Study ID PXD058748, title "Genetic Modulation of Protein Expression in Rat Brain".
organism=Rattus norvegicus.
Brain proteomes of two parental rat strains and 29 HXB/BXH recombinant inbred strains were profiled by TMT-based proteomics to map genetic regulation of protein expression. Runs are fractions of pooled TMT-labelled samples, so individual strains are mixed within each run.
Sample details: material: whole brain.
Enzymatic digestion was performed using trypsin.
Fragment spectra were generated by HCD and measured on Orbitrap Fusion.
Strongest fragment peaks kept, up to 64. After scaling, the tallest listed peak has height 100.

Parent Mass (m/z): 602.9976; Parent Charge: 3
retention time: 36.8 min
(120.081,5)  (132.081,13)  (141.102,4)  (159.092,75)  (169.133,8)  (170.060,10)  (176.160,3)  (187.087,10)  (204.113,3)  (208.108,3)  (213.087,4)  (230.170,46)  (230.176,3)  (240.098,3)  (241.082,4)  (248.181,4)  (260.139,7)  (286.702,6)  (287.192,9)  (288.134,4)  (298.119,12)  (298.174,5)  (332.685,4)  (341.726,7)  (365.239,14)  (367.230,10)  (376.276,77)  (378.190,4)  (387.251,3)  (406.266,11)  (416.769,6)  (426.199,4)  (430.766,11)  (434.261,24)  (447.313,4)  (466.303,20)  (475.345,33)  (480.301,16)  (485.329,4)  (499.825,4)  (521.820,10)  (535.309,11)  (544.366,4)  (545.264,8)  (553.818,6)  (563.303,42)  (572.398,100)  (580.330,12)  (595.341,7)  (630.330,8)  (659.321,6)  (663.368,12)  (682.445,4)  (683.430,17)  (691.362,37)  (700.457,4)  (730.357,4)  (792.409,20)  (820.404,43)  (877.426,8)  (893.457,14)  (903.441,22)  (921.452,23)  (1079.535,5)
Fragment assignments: imm. F (120.081); imm. W (159.092); tag ion (230.170); int TW-CO (260.139); y3(2+) (286.702); b1 (287.192); int TW (288.134); y1 (376.276); a2 (406.266); b2 (434.261); y2 (475.345); a3 (535.309); b3 (563.303); y3 (572.398); a4 (663.368); y4-H2O (682.445); y4-NH3 (683.430); b4 (691.362); y4 (700.457); a5 (792.409); b5 (820.404); a6 (893.457); b6-H2O (903.441); b6 (921.452)
ID: [+229.1629]-GFEQETWQPVK[+229.1629]
Posterior probability: 99%
Calculated mass: 1805.9718 Da | Explained intensity: 70% | Bonds covered: 10 of 10 | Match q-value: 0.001 | Precursor neutral mass: 1805.971 Da